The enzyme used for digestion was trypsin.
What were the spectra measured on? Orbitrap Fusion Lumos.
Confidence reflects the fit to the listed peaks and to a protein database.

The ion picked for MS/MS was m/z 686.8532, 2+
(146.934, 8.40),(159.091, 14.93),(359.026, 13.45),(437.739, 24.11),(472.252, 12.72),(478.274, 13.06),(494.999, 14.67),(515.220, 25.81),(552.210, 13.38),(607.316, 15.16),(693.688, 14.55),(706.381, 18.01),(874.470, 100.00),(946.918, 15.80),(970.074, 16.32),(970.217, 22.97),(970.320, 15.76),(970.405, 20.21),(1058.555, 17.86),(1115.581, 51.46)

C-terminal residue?
R, that is, arginine.

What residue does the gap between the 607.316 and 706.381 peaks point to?
The step is 99.065; valine (V) has residue mass 99.068 and matches it.

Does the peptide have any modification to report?
Negative.

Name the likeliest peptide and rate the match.
WAGPSPAVEGVFR
P(correct): 0.99
Other candidates: -

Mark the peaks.
478.274 y4; 607.316 y5; 706.381 y6; 874.470 y8; 437.739 y8^2+; 1058.555 y10; 1115.581 y11; 472.252 y9-18^2+; 159.091 Imm-W

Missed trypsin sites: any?
Missed cleavages: none.

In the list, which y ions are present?
y4, y5, y6, y8, y10 and y11.

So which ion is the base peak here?
For m/z 874.470, the assignment is y8: the last 8 residues (PAVEGVFR), charge 1+.